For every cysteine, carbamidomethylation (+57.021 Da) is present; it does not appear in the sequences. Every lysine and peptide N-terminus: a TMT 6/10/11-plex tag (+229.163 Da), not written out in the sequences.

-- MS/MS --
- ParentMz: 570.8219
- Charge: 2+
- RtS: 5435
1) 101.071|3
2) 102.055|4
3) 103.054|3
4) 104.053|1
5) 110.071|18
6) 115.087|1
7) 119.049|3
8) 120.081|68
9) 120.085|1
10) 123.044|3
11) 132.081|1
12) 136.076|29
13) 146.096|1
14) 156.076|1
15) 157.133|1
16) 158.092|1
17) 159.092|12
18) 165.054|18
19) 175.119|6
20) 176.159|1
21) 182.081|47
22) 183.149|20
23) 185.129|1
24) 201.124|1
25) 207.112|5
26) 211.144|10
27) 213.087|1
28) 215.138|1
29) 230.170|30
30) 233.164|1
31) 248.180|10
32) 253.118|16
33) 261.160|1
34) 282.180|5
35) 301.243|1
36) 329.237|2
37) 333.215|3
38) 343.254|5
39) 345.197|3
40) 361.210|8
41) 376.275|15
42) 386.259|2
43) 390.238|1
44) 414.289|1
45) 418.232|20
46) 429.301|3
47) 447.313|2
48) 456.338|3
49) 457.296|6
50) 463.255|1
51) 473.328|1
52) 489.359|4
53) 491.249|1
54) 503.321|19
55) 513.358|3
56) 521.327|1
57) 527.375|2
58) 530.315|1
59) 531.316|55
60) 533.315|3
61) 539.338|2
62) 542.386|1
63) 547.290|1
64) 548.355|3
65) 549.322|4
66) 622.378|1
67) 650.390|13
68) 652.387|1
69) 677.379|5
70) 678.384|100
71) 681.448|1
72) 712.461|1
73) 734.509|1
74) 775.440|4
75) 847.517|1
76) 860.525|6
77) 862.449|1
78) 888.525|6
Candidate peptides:
- MGIFPIAY (prob. 99%)
Formula: C53[13C]4H86N9[15N]O12S; Precursor error: +3.6 ppm; Matched intensity: 72%; Cleavages seen: 7 of 7; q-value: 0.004; From protein: Sorbin and SH3 domain containing 2 (SORBS2, A0A669EC57); Residues: 1292-1299; Species: Oreochromis niloticus; Precursor neutral mass: 1139.629 Da
Fragment assignments: 104.053 -> imm(M) | 120.081 -> imm(F) | 136.076 -> imm(Y) | 157.133 -> int IA-CO | 182.081 -> y1 | 183.149 -> int PI-CO | 185.129 -> int IA | 211.144 -> int PI | 230.170 -> intact tag | 233.164 -> int IF-CO | 253.118 -> y2 | 261.160 -> int IF | 282.180 -> int PIA | 333.215 -> a1 | 361.210 -> b1 | 390.238 -> a2 | 418.232 -> b2 | 463.255 -> y4 | 503.321 -> a3 | 531.316 -> b3 | 650.390 -> a4 | 678.384 -> b4 | 775.440 -> b5 | 860.525 -> a6 | 888.525 -> b6

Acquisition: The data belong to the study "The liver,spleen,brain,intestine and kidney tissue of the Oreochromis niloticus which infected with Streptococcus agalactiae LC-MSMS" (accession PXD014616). Taxonomy: Oreochromis niloticus niloticus. Conditions of this sample: fraction: 10. Proteolysis was carried out with trypsin. Mass spectrometer Q Exactive, fragmentation HCD.